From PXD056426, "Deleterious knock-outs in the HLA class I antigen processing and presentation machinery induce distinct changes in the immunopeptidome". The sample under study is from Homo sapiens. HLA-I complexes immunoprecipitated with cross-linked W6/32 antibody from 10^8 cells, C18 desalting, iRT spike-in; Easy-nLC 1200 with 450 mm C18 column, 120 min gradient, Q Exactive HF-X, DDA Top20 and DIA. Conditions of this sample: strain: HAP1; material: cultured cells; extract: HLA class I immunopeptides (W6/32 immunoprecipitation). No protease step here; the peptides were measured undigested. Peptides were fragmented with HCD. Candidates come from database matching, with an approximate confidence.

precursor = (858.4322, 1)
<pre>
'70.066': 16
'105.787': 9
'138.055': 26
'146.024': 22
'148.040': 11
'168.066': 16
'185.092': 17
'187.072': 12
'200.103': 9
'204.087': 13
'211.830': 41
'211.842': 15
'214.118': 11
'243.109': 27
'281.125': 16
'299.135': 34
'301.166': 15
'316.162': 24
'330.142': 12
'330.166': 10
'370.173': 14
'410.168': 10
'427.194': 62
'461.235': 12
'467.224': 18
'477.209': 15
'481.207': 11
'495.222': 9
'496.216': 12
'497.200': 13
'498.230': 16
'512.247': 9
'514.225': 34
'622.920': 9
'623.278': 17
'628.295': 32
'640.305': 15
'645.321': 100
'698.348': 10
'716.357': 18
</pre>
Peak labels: 645.321 y6+, 427.194 internal PSNQ, 514.225 internal PSNQS, 299.135 internal PSN, 628.295 y6-NH3+, 716.357 y7+, 623.278 b7-NH3+, 70.066 P immonium, 281.125 internal PSN-H2O, 640.305 b7+, 370.173 internal APSN, 461.235 y4+, 330.142 internal SNQ, 214.118 b3+, 698.348 y7-H2O+, 495.222 b6-NH3+, 512.247 b6+
Assignment: AAAPSNQSL
Assignment confidence: very strong, 99%
Calculated monoisotopic mass: 857.4243 Da; Error: +0.7 ppm; Explained intensity: 53%; Bond coverage: 5 of 8; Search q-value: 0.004; Protein: TOM1-like protein 1 (TOM1L1, O75674); Location: 413-421